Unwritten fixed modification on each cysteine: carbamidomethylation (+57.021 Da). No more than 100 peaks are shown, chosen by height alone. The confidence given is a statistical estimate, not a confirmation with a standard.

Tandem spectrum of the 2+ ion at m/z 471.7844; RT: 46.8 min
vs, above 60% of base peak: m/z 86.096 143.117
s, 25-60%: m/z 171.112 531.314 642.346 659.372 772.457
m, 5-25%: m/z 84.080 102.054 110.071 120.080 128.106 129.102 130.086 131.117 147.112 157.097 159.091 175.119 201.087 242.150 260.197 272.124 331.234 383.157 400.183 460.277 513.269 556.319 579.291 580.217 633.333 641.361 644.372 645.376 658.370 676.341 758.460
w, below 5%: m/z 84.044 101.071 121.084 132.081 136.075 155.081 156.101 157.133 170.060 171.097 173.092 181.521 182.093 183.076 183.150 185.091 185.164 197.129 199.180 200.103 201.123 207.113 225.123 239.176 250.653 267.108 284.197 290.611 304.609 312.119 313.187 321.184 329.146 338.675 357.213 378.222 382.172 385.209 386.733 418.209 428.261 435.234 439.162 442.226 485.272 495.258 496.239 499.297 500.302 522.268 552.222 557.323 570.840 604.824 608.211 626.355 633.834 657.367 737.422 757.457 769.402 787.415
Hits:
* GILQAEALK 99%
Mods: none; Chemical formula: C42H75N11O13; Theoretical neutral mass: 941.5546 Da; Precursor mass error: -0.4 ppm; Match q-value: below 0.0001; From protein: MIF4G domain-containing protein (TGME49_269180, S8GIM9); Organism: Toxoplasma gondii
Ion assignments: Imm-E-H2O (84.044), Imm-K-NH3 (84.080), Imm-L/I (86.096), Imm-Q (101.071), Imm-E (102.054), y1-H2O (129.102), y1-NH3 (130.086), a2 (143.117), y1 (147.112), b2 (171.112), int(AE-CO) (173.092), int(AE-H2O) (183.076), int(QA) (200.103), int(AE) (201.087), int(LQ) (242.150), y2 (260.197), int(AEA) (272.124), b3 (284.197), int(LQA) (313.187), y6-H2O++ (321.184), int(QAE) (329.146), y3 (331.234), y7-NH3++ (378.222), int(AEAL) (385.209), y7++ (386.733), int(QAEA) (400.183), y4 (460.277), y5 (531.314), y6-H2O (641.361), y6-NH3 (642.346), y6 (659.372), y7 (772.457)

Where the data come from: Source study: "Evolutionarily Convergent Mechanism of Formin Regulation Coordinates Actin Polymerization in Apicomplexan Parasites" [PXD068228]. Origin (species): Toxoplasma gondii ME49. Cleavage enzyme: trypsin. Measured on Orbitrap Eclipse.